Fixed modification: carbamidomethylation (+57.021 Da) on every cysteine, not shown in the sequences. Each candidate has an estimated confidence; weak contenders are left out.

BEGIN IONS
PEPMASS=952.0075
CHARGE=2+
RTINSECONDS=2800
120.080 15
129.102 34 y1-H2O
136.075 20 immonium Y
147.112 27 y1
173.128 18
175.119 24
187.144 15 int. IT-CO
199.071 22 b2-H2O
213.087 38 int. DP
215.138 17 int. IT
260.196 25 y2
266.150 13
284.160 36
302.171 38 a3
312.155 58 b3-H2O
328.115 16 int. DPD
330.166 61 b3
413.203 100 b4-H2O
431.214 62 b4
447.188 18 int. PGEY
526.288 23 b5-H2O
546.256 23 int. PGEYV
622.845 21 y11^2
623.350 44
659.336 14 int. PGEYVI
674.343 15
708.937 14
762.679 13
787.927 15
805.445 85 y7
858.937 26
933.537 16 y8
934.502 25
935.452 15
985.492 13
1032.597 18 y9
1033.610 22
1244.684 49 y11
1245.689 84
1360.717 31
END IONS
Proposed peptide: [Acetyl]-SSITIDPDVKPGEYVIK
ID confidence: very strong
Other possibilities: -
Modified residues: acetylation on the N-terminus; Monoisotopic mass: 1901.9986 Da; Backbone bonds with an ion: 8 of 16; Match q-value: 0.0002; Source protein: FRY like transcription coactivator (Fryl, F8VQ05); Residues: 2-18; Species: Mus musculus; Measured neutral mass: 1902.000 Da; Order not fixed by the main ion series: S1-I3, I5-D6, P7-D8, P11-V15

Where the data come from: Sample from Mus musculus. The sample: material: keratinocytes; genotype: Cre-inducible TurboID-MAP3K1 transgenic. The protein sample was treated with trypsin for digestion. Mass spectrometer Orbitrap Eclipse, fragmentation HCD.